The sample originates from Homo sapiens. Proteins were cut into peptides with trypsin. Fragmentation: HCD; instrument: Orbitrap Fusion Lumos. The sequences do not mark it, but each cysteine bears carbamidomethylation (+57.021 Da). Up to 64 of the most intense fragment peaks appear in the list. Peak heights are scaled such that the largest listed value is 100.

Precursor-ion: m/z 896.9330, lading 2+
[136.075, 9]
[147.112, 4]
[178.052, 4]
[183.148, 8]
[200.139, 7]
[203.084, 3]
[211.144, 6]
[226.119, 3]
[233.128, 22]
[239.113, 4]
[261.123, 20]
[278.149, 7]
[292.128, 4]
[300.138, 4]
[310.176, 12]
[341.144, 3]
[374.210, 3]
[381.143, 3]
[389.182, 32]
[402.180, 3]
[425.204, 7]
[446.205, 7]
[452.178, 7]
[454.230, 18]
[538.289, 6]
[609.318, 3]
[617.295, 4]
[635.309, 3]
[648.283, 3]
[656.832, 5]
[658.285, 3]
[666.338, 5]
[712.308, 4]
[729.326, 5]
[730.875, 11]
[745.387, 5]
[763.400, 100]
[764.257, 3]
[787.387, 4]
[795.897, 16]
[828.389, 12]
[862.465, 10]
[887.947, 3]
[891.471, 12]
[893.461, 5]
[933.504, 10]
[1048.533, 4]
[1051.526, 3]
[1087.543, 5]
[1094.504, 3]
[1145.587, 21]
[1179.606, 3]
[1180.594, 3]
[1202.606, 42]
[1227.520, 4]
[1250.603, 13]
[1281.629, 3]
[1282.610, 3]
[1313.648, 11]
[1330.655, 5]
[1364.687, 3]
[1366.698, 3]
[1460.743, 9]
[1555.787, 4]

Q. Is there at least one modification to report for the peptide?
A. No modification to report.

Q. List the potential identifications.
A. MAPYQGPDAVPGALDYK, 0.99

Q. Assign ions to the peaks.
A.
136.075  immonium Y
147.112  y1
203.084  b2
226.119  internal-PGA
233.128  internal-PY-CO
261.123  internal-PY
292.128  internal-YQ
300.138  b3
310.176  y2
341.144  internal-GPDA
389.182  internal-PYQ
425.204  y3
446.205  internal-PYQG
454.230  internal-PGALD
538.289  y4
609.318  y5
617.295  internal-PGALDY
648.283  b6
656.832  y13-H2O++
658.285  internal-PYQGPD
666.338  y6
745.387  y7-H2O
763.400  y7
787.387  y15-NH3++
795.897  y15++
862.465  y8
933.504  y9
1048.533  y10
1145.587  y11
1202.606  y12
1313.648  y13-NH3
1330.655  y13

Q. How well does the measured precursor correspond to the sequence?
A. The m/z should be 896.9324 in theory, so the error is +0.7 ppm.